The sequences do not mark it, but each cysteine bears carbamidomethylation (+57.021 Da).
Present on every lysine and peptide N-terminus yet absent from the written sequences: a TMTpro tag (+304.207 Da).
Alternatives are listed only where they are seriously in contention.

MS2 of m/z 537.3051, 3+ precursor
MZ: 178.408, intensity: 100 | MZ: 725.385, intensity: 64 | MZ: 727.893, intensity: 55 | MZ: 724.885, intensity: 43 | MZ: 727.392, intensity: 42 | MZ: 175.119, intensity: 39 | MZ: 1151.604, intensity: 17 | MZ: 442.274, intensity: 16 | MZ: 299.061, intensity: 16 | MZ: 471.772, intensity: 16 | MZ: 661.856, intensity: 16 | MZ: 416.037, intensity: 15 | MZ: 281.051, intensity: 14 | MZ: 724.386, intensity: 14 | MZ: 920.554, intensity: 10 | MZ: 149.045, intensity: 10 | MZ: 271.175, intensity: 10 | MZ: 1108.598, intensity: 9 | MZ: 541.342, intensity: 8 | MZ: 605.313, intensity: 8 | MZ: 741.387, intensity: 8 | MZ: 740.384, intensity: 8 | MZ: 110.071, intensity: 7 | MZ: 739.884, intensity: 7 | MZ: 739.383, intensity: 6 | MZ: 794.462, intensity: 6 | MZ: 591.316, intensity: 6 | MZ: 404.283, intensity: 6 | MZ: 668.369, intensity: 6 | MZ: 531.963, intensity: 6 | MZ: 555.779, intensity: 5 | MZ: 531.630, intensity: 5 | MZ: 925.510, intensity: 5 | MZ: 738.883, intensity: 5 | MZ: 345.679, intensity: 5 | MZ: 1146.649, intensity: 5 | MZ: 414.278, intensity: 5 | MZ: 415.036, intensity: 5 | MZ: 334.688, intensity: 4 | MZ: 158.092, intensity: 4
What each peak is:
  175.12 y1
  920.55 y8
  442.27 b1
  345.68 b3(2+)
  555.78 b7(2+)
  605.31 b8(2+)
  661.86 b9(2+)
  158.09 y1-NH3
  271.18 y2-NH3
  1151.60 y10-NH3
  414.28 a1
  531.63 precursor-NH3(3+)
  110.07 immonium H
  531.96 precursor-NH3(3+) iso1
Possible identities:
* HPEYAVSVLLR plus a sodium ion in place of a proton (+21.982 Da), site not determined	90%
Protein match: Albumin (ALB, P02769)

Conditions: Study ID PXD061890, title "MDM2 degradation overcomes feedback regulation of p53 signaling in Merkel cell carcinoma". This sample is of Homo sapiens origin. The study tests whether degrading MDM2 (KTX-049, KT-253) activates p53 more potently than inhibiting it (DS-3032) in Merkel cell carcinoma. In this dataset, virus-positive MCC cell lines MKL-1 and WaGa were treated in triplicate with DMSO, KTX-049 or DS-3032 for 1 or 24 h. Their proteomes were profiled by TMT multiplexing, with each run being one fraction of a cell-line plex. Cells lysed in 8 M urea/EPPS, reduced (TCEP), alkylated (iodoacetamide), methanol-chloroform precipitated, trypsin digested, TMT labelled and fractionated; analysed on Orbitrap Fusion Lumos. The enzyme used for digestion was trypsin. The measurements used Orbitrap Fusion Lumos as the mass spectrometer and HCD for fragmentation.